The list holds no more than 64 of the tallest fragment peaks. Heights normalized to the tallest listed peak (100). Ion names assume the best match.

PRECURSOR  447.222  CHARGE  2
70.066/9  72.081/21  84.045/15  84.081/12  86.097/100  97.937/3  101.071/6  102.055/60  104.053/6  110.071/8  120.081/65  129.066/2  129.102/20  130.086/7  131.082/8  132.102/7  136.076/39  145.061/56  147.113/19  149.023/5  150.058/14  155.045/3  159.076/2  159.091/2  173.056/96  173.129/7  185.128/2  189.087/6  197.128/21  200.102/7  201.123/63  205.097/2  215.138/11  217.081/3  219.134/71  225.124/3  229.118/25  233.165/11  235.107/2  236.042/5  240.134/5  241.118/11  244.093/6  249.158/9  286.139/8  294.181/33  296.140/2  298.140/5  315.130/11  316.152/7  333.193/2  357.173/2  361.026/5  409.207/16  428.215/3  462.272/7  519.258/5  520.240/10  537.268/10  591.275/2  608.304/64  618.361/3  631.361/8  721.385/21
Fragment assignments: 84.045: immonium E-H2O | 84.081: immonium K-NH3 | 86.097: immonium L/I | 101.071: immonium Q | 102.055: immonium E | 120.081: immonium F | 129.102: y1-H2O | 130.086: y1-NH3 | 145.061: a1 | 147.113: y1 | 173.056: b1 | 185.128: int IA | 200.102: int AQ | 244.093: int QD | 286.139: b2 | 294.181: y2 | 296.140: y5-NH3++ | 315.130: int AQD | 357.173: b3 | 409.207: y3 | 428.215: int IAQD | 519.258: y4-H2O | 520.240: y4-NH3 | 537.268: y4 | 591.275: y5-NH3 | 608.304: y5 | 721.385: y6
Candidate: [Carbamyl]-EIAQDFK - 0.90
Theoretical neutral mass: 892.4290 Da
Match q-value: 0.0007
Residues the ladder does not order: none

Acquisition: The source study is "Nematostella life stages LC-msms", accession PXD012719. The sample originates from Nematostella vectensis. The peptides come from proteins digested with trypsin. Data were collected on Q Exactive. Fragment peaks have been charge-reduced to 1+ wherever their charge could be determined.